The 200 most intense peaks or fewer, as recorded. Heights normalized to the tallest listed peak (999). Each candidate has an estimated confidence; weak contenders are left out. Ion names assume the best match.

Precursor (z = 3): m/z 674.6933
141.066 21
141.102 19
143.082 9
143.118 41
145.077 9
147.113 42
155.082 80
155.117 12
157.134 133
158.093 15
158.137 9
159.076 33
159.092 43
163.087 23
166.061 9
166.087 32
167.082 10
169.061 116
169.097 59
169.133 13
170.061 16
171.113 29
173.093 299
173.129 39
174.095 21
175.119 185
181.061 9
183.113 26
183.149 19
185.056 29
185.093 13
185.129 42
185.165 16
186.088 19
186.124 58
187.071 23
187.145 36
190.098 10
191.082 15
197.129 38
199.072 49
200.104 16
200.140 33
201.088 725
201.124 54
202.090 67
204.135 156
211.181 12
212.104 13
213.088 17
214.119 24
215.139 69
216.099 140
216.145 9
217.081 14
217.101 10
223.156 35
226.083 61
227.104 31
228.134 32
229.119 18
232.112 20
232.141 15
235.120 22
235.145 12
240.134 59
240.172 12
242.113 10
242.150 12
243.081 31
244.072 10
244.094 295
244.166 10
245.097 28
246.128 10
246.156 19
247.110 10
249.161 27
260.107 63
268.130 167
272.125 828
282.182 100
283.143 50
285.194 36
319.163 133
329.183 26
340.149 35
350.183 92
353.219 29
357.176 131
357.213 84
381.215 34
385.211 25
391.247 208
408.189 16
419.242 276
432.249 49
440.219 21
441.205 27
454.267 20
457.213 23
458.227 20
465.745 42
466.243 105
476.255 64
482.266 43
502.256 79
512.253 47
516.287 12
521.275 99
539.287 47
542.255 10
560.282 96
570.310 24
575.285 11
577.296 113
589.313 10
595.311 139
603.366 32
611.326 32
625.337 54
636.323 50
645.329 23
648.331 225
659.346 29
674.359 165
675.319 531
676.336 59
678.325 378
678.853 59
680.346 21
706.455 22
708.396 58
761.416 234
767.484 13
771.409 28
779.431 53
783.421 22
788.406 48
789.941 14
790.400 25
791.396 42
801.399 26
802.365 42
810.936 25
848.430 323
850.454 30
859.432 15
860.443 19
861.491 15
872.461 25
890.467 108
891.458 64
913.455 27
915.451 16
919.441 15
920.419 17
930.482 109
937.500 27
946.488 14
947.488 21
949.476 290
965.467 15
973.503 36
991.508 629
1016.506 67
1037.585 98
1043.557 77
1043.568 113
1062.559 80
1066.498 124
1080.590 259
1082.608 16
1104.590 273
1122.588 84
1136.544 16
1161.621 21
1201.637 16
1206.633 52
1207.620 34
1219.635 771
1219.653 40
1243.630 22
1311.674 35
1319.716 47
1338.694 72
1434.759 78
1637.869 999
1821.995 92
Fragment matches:
y(1) 147.113
y(2) 204.135
y(3) 319.163
y(4) 432.249
y(5) 595.311
y(6) 708.396
y(7) 779.431
y(9) 937.500
y(11) 1122.588
y(12) 1219.635
y(13)^2 678.853
y(16) 1637.869
y(18) 1821.995
b(2) 201.088
b(3) 272.125
b(4) 385.211
b(5) 482.266
y(2)-H2O 186.124
y(5)-H2O 577.296
y(7)-H2O 761.416
y(7)-H2O^2 381.215
y(12)-H2O 1201.637
y(13)-H2O 1338.694
a(2) 173.093
a(4) 357.213
a(5) 454.267
int(SA-H2O) 141.066
int(PA-CO) 141.102
int(AA) 143.082
int(PG) 155.082
int(AI-CO) 157.134
int(GQ-CO) 158.093
int(SA) 159.076
int(PA) 169.097
int(AI) 185.129
int(GQ) 186.088
int(LD-CO) 201.124
int(QS) 216.099
int(LD) 229.119
int(HP) 235.120
int(AIP) 282.182
int(PGQ) 283.143
int(AIPA) 353.219
int(PALH) 419.242
int(AI-CO) 13C 158.137
a(2) 13C 174.095
b(2) 13C 202.090
int(QS) 13C 217.101
Top hit: AEAIPALHPGQSAAIYLDGK
Confidence: high
Chemical formula: C91H144N24O28
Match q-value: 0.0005
From protein: Phenylalanine--tRNA ligase beta subunit (pheT, A0A4Q2E862)
Organism: Enterobacter cloacae
Measured neutral mass: 2021.058 Da

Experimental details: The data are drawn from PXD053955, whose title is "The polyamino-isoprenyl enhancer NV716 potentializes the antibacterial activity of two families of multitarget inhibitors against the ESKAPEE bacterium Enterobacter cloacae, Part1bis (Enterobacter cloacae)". Material from Enterobacter cloacae was analysed. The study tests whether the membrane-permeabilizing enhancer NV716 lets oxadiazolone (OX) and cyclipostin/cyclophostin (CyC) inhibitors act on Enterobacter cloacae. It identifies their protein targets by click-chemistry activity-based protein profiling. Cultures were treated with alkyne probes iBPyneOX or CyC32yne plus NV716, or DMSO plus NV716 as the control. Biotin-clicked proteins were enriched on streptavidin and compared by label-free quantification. The sample: strain: ATCC 23355; material: cell lysate; extract: streptavidin enrichment of click-labelled proteins. The protease here was trypsin. Measured on Q Exactive Plus. Note that fragments of known charge are reported as if singly charged.